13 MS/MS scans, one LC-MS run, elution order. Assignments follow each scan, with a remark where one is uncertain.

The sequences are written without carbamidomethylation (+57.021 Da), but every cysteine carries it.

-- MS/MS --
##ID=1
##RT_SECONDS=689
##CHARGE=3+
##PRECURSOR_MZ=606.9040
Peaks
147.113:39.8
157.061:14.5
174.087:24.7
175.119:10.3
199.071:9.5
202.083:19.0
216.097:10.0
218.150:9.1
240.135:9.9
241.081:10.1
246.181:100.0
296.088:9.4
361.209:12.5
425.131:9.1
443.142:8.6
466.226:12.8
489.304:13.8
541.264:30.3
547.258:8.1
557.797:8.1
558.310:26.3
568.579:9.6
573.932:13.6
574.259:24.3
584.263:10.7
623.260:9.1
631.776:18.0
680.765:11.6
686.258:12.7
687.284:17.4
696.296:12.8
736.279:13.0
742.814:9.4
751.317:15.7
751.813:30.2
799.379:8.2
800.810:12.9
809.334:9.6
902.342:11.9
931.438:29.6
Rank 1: NSQEDSEDS[+79.9663]EEKDVK [fairly confident] or NSQEDS[+79.9663]EDSEEKDVK [doubtful]
The fragments leave the site open.
Precursor mass error: +3.4 ppm
Share of listed intensity explained: 51%
Bonds covered: 6 of 14
Neutral mass: 1817.690 Da
Order not fixed by the main ion series: N1-S2, Q3-E4, D5-E11
Peak labels (first sequence): 147.113 [y(1)], 174.087 [a(2)], 202.083 [b(2)], 216.097 [int(SQ)], 246.181 [y(2)], 361.209 [y(3)], 466.226 [y(8)-H3PO4^2], 489.304 [y(4)], 574.259 [y(10)-H3PO4^2], 631.776 [y(11)-H3PO4^2], 680.765 [y(11)^2], 696.296 [y(12)-H3PO4^2], 736.279 [y(12)-H2O^2], 931.438 [y(8)-H3PO4]

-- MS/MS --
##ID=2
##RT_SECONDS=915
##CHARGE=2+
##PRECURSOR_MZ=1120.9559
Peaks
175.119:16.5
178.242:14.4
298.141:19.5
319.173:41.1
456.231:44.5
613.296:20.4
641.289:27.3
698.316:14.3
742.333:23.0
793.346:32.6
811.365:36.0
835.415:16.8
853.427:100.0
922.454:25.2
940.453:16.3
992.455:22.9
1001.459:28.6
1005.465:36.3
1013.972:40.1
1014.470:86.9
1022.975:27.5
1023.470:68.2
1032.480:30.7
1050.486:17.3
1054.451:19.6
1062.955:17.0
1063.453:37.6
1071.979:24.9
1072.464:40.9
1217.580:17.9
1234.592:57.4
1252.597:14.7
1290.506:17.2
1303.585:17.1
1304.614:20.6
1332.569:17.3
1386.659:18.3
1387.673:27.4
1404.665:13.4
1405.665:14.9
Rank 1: DSLSTHTS[+79.9663]PSQS[+79.9663]PNSVHGSR [leaning] or DSLSTHTS[+79.9663]PS[+79.9663]QSPNSVHGSR [doubtful]
The fragments leave the site open.
Neutral mass: 2239.897 Da
Peak labels (first sequence): 175.119 [y(1)], 298.141 [b(3)-H2O], 319.173 [y(3)], 456.231 [y(4)], 613.296 [a(6)], 641.289 [b(6)], 742.333 [b(7)], 811.365 [b(8)-H3PO4], 835.415 [y(8)-H2O], 853.427 [y(8)], 922.454 [y(9)-H3PO4], 1234.592 [y(12)-H3PO4], 1290.506 [b(12)-H3PO4], 1332.569 [y(12)]

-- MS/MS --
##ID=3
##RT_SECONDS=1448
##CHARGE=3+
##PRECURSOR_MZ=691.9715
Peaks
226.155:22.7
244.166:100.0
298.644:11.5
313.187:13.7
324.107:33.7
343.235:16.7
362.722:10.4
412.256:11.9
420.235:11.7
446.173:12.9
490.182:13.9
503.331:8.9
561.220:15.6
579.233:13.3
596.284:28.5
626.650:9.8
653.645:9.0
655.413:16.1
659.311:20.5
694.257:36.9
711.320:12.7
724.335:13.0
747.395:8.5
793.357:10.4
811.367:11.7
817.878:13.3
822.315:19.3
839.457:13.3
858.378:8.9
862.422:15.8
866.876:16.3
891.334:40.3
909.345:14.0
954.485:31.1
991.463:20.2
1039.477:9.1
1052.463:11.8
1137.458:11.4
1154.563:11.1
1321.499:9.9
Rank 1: RS[+79.9663]PSADQSLDDS[+79.9663]PSKVPK [confident]
Precursor mass error: +5.3 ppm
Share of listed intensity explained: 82%
Bonds covered: 10 of 17
Neutral mass: 2072.893 Da
Order not fixed by the main ion series: R1-S2, P3-A5, D11-S12, P13-K15, P17-K18
Peak labels: 226.155 [y(2)-H2O], 244.166 [y(2)], 298.644 [b(6)-H3PO4^2], 313.187 [int(PSK)], 324.107 [b(2)], 343.235 [y(3)], 362.722 [y(7)-H3PO4^2], 412.256 [int(PSKV)], 420.235 [y(8)-H3PO4^2], 446.173 [b(8)-H2O^2], 490.182 [b(4)-H2O], 561.220 [b(5)-H2O], 579.233 [b(5)], 596.284 [b(6)-H3PO4], 655.413 [y(6)], 659.311 [prec-H3PO4^3], 694.257 [b(6)], 724.335 [b(7)-H3PO4], 811.367 [b(8)-H3PO4], 822.315 [b(7)], 839.457 [y(8)-H3PO4], 866.876 [b(16)-H3PO4^2], 891.334 [b(8)-H2O], 909.345 [b(8)], 954.485 [y(9)-H3PO4], 1039.477 [b(10)-H3PO4], 1052.463 [y(9)], 1137.458 [b(10)], 1321.499 [b(12)-H3PO4]

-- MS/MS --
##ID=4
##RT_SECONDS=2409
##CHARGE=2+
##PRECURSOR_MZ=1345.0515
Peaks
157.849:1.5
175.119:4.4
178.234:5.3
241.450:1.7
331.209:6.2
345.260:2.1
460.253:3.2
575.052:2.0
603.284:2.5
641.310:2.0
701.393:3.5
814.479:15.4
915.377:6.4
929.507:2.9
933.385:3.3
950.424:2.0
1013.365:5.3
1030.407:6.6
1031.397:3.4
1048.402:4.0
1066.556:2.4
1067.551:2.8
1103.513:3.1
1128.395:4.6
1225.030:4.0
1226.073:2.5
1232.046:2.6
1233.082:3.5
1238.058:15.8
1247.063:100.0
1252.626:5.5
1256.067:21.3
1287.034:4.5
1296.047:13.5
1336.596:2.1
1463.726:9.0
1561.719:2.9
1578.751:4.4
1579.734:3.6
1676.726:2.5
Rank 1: TGES[+79.9663]ARSEDDAAS[+79.9663]GEHDIQIEGVR [doubtful] or T[+79.9663]GESARSEDDAAS[+79.9663]GEHDIQIEGVR [doubtful] or TGESARS[+79.9663]EDDAAS[+79.9663]GEHDIQIEGVR [doubtful]
The fragments leave the site open.
Neutral mass: 2688.088 Da
Peak labels (first sequence): 175.119 [y(1)], 331.209 [y(3)], 460.253 [y(4)], 701.393 [y(6)], 814.479 [y(7)], 915.377 [b(9)-H3PO4], 929.507 [y(8)], 1013.365 [b(9)], 1030.407 [b(10)-H3PO4], 1066.556 [y(9)], 1067.551 [y(9) isotope], 1128.395 [b(10)], 1252.626 [y(11)], 1296.047 [prec-H3PO4^2], 1463.726 [y(14)-H3PO4], 1561.719 [y(14)], 1578.751 [y(15)-H3PO4], 1676.726 [y(15)]

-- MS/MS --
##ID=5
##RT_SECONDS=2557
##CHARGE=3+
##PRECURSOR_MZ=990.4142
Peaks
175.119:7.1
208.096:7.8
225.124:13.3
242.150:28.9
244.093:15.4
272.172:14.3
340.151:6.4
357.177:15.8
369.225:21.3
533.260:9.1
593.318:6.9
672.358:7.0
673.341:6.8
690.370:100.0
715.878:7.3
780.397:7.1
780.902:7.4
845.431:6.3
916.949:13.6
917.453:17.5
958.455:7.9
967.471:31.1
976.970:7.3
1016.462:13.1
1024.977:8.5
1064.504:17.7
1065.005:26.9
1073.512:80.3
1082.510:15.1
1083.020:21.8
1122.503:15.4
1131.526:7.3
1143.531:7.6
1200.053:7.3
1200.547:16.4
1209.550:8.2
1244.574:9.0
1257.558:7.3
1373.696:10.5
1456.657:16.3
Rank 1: LQDS[+79.9663]SDPDTGSEEEVSSRLS[+79.9663]PPHSPR [tentative] or LQDSS[+79.9663]DPDTGSEEEVSSRLS[+79.9663]PPHSPR [doubtful] or LQDS[+79.9663]SDPDTGSEEEVSS[+79.9663]RLSPPHSPR [doubtful]
The fragments leave the site open.
Neutral mass: 2968.221 Da
Peak labels (first sequence): 175.119 [y(1)], 225.124 [b(2)-NH3], 242.150 [b(2)], 244.093 [int(QD)], 272.172 [y(2)], 340.151 [b(3)-NH3], 357.177 [b(3)], 593.318 [y(5)], 672.358 [y(6)-H2O], 673.341 [y(6)-NH3], 690.370 [y(6)], 715.878 [y(13)-H3PO4^2], 780.397 [y(14)-H3PO4^2], 780.902 [y(14)-H3PO4^2 isotope], 916.949 [y(17)-H3PO4^2], 917.453 [y(17)-H3PO4^2 isotope], 967.471 [y(18)-H3PO4^2], 1016.462 [y(18)^2], 1073.512 [y(20)-H3PO4^2], 1122.503 [y(20)^2]

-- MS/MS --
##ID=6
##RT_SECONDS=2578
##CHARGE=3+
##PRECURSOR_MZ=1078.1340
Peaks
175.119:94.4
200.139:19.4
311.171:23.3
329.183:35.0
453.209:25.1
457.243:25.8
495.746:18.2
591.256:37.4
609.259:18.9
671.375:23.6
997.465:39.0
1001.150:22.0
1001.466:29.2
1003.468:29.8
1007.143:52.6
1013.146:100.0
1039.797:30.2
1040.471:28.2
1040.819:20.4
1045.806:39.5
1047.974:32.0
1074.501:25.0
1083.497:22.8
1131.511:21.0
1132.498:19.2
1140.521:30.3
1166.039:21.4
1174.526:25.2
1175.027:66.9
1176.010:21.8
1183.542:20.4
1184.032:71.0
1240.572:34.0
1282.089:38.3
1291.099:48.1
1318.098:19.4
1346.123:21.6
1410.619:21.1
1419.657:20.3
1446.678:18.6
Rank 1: KAEGATLSNATGAVESTSQAGDRGS[+79.9663]VSS[+79.9663]YDR [doubtful] or KAEGATLS[+79.9663]NATGAVESTSQAGDRGSVSS[+79.9663]YDR [doubtful] or KAEGATLSNATGAVESTS[+79.9663]QAGDRGSVSS[+79.9663]YDR [doubtful] or KAEGATLSNATGAVES[+79.9663]TSQAGDRGSVSS[+79.9663]YDR [doubtful]
The fragments leave the site open.
Neutral mass: 3231.380 Da
Peak labels (first sequence): 175.119 [y(1)], 200.139 [b(2)], 311.171 [b(3)-H2O], 329.183 [b(3)], 453.209 [y(3)], 457.243 [b(5)], 609.259 [y(5)-H3PO4], 671.375 [b(7)]

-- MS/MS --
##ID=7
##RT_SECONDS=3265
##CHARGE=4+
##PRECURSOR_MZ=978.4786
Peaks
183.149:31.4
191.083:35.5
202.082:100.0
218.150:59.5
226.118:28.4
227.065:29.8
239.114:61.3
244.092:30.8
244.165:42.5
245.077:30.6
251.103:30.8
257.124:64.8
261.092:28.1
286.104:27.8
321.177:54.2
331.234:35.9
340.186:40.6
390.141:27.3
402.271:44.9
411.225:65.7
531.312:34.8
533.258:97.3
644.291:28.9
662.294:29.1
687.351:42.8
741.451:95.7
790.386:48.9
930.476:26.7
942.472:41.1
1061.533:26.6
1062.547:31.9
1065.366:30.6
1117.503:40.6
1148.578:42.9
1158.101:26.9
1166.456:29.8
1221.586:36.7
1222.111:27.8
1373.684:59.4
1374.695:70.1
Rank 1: M[+15.9949]NQLLSRT[+79.9663]PALS[+79.9663]PQRPLTTQQPQSGTLKEPDSSK [tentative] or M[+15.9949]NQLLS[+79.9663]RTPALS[+79.9663]PQRPLTTQQPQSGTLKEPDSSK [doubtful]
The fragments leave the site open.
Neutral mass: 3909.885 Da
Peak labels (first sequence): 321.177 [y(3)], 390.141 [b(3)], 533.258 [y(5)], 644.291 [y(6)-H2O], 662.294 [y(6)], 687.351 [y(13)^2], 790.386 [y(7)], 942.472 [b(8)-H3PO4], 1061.533 [y(10)], 1148.578 [y(11)], 1373.684 [y(13)], 1374.695 [y(13) isotope]

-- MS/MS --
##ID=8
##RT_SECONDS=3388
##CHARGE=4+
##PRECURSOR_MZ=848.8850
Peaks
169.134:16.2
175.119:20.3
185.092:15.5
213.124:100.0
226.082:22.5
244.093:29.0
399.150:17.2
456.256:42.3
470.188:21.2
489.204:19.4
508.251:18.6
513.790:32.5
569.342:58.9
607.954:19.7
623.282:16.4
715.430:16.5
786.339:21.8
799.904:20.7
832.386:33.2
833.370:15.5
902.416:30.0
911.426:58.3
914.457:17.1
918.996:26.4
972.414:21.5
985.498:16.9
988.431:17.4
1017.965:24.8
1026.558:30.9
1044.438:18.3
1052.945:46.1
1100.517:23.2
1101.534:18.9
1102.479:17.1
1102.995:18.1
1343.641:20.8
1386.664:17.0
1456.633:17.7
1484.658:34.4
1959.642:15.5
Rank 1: SSS[+79.9663]PTSHWKPLAPDPSDDEHDPVDSISRPR [tentative] or SS[+79.9663]SPTSHWKPLAPDPSDDEHDPVDSISRPR [doubtful] or S[+79.9663]SSPTSHWKPLAPDPSDDEHDPVDSISRPR [doubtful] or SSSPTS[+79.9663]HWKPLAPDPSDDEHDPVDSISRPR [doubtful]
The fragments leave the site open.
Neutral mass: 3391.511 Da
Peak labels (first sequence): 175.119 [y(1)], 244.093 [b(3)-H3PO4], 456.256 [y(8)-H2O^2], 508.251 [y(13)^3], 513.790 [y(9)^2], 607.954 [y(16)^3], 715.430 [y(6)], 786.339 [b(14)^2], 902.416 [y(16)-H2O^2], 911.426 [y(16)^2], 1026.558 [y(9)], 1100.517 [y(20)-H2O^2], 1102.479 [y(29)^3], 1456.633 [b(13)]

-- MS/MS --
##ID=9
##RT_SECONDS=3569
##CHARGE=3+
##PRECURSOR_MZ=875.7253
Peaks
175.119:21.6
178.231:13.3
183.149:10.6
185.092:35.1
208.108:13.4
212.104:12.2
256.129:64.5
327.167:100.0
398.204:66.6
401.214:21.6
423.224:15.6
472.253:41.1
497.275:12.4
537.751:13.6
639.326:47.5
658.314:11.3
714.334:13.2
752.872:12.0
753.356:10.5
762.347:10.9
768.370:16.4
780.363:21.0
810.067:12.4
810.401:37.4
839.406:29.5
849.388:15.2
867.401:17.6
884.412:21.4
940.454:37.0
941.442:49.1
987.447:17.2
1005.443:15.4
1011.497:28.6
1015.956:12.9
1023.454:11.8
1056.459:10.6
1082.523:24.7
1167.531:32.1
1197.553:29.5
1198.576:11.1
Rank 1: [+42.0106]-AAAAAVGPGLGSGPGDS[+79.9663]PEGPEADAPER [leaning] or [+42.0106]-AAAAAVGPGLGS[+79.9663]GPGDSPEGPEADAPER [doubtful]
The fragments leave the site open.
Neutral mass: 2624.154 Da
Peak labels (first sequence): 175.119 [y(1)], 185.092 [b(2)], 212.104 [int(GPG)], 256.129 [b(3)], 327.167 [b(4)], 398.204 [b(5)], 401.214 [y(3)], 472.253 [y(4)], 497.275 [b(6)], 658.314 [y(6)], 884.412 [y(8)], 941.442 [y(9)], 987.447 [y(21)-H3PO4^2], 1015.956 [y(22)-H3PO4^2], 1167.531 [y(11)]

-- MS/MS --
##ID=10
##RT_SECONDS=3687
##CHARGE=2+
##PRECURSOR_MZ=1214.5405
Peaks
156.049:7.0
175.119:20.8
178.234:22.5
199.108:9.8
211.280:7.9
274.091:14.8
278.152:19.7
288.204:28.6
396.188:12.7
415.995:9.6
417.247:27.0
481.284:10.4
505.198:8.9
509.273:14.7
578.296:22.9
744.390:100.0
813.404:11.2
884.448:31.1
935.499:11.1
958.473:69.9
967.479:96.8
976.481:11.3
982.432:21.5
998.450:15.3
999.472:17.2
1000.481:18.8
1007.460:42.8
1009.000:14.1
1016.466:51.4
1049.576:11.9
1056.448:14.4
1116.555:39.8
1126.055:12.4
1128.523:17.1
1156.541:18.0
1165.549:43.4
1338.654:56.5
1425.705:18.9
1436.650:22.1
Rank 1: SKT[+79.9663]PPSNLSPIEDAS[+79.9663]PTEELR [tentative] or S[+79.9663]KTPPSNLSPIEDAS[+79.9663]PTEELR [doubtful] or SKTPPS[+79.9663]NLSPIEDAS[+79.9663]PTEELR [doubtful] or SKTPPSNLS[+79.9663]PIEDAS[+79.9663]PTEELR [doubtful]
The fragments leave the site open.
Neutral mass: 2427.066 Da
Peak labels (first sequence): 175.119 [y(1)], 199.108 [b(2)-NH3], 288.204 [y(2)], 396.188 [int(PPSN)], 417.247 [y(3)], 509.273 [int(PPSNL)], 744.390 [y(6)], 813.404 [y(7)-H3PO4], 884.448 [y(8)-H3PO4], 967.479 [y(18)-H3PO4^2], 982.432 [y(8)], 999.472 [y(9)-H3PO4], 1000.481 [y(9)-H3PO4 isotope], 1007.460 [y(18)-H2O^2], 1016.466 [y(18)^2], 1128.523 [y(10)-H3PO4], 1165.549 [prec-H3PO4^2], 1338.654 [y(12)-H3PO4], 1425.705 [y(13)-H3PO4], 1436.650 [y(12)]

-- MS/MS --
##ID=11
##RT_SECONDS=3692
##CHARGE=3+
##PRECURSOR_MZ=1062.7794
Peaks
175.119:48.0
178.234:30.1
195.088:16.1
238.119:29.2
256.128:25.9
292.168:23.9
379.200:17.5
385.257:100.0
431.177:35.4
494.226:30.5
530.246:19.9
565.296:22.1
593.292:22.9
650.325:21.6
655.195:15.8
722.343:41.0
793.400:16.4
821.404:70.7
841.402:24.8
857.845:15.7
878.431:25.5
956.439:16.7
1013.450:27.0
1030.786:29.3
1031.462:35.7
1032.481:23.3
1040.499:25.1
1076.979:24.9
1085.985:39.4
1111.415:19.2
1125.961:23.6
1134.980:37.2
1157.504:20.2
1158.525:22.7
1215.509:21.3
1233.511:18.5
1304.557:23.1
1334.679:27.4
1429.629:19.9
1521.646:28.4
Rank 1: KYSDVEVPASVTGHS[+79.9663]FASDGDSGTCS[+79.9663]PLR [doubtful] or KYSDVEVPAS[+79.9663]VTGHSFASDGDSGTCS[+79.9663]PLR [doubtful] or KYSDVEVPASVT[+79.9663]GHSFASDGDSGTCS[+79.9663]PLR [doubtful] or KYSDVEVPASVTGHS[+79.9663]FASDGDS[+79.9663]GTCSPLR [doubtful]
The fragments leave the site open.
Neutral mass: 3185.316 Da
Peak labels (first sequence): 175.119 [y(1)], 195.088 [int(GH)], 238.119 [int(PAS-H2O)], 256.128 [int(PAS)], 292.168 [b(2)], 379.200 [b(3)], 385.257 [y(3)], 431.177 [int(SDVE)], 494.226 [b(4)], 530.246 [b(10)-NH3^2], 565.296 [a(5)], 593.292 [b(5)], 722.343 [b(6)], 821.404 [b(7)], 1031.462 [y(10)-H3PO4], 1111.415 [y(10)-H2O], 1233.511 [y(12)-H3PO4], 1304.557 [y(13)-H3PO4]

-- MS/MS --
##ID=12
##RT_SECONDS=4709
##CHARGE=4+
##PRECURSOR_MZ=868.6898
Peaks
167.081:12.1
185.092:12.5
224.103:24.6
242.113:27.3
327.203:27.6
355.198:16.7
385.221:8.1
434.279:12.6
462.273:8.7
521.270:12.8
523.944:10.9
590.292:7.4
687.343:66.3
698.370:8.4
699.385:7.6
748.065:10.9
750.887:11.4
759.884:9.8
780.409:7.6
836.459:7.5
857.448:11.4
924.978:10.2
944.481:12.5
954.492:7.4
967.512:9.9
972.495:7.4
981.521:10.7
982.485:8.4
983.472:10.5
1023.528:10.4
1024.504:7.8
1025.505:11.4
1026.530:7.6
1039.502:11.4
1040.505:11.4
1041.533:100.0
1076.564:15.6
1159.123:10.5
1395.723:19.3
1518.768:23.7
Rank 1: RLNNLS[+79.9663]PASHLASSSPPPGLPSGLPSGLPSGSPSR [doubtful] or RLNNLSPASHLASSS[+79.9663]PPPGLPSGLPSGLPSGSPSR [doubtful]
The fragments leave the site open.
Neutral mass: 3470.730 Da
Peak labels (first sequence): 167.081 [int(SP-H2O)], 185.092 [int(SP)], 224.103 [int(PSG-H2O)], 242.113 [int(PSG)], 355.198 [int(GLPS)], 462.273 [int(PPPGL)], 521.270 [y(11)^2], 590.292 [y(6)], 687.343 [y(7)], 698.370 [y(15)^2], 857.448 [y(9)], 944.481 [y(10)], 1023.528 [y(11)-H2O], 1024.504 [y(11)-NH3], 1041.533 [y(11)], 1395.723 [y(15)]

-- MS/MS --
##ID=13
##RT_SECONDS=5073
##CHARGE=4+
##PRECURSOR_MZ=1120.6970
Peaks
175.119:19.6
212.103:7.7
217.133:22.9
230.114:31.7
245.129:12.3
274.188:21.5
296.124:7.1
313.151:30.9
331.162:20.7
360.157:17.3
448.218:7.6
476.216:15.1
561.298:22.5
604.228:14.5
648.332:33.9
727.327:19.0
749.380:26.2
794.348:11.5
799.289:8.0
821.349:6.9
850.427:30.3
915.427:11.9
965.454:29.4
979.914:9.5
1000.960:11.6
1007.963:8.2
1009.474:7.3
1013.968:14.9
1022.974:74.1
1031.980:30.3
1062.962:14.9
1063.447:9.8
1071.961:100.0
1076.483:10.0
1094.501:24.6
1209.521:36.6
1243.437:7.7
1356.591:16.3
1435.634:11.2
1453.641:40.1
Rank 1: TQTYPTDWS[+79.9663]DDESNNPFSSTDANGDSNPFDEDTTSGTEVR [doubtful] or TQTYPTDWSDDES[+79.9663]NNPFSSTDANGDSNPFDEDTTSGTEVR [doubtful] or TQTYPTDWSDDESNNPFS[+79.9663]STDANGDSNPFDEDTTSGTEVR [doubtful] or TQTYPTDWSDDESNNPFSS[+79.9663]TDANGDSNPFDEDTTSGTEVR [doubtful]
The fragments leave the site open.
Neutral mass: 4478.759 Da
Peak labels (first sequence): 175.119 [y(1)], 212.103 [b(2)-H2O], 217.133 [int(PF-CO)], 230.114 [b(2)], 245.129 [int(PF)], 274.188 [y(2)], 313.151 [b(3)-H2O], 331.162 [b(3)], 360.157 [int(PFD)], 476.216 [b(4)-H2O], 561.298 [y(5)], 604.228 [int(PFDED)], 648.332 [y(6)], 727.327 [y(13)^2], 749.380 [y(7)], 850.427 [y(8)], 965.454 [y(9)], 1076.483 [y(10)-H2O], 1094.501 [y(10)], 1209.521 [y(11)], 1356.591 [y(12)], 1435.634 [y(13)-H2O], 1453.641 [y(13)]

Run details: The sample was sourced from Mus musculus. The sample: strain: C57; material: sensorimotor cortex homogenate; treatment: monomeric alpha-synuclein (control); time: 3 months post-injection; extract: phosphopeptide enrichment (PolyMAC). Protein digestion was performed with trypsin. Measured on Orbitrap Fusion Lumos (HCD).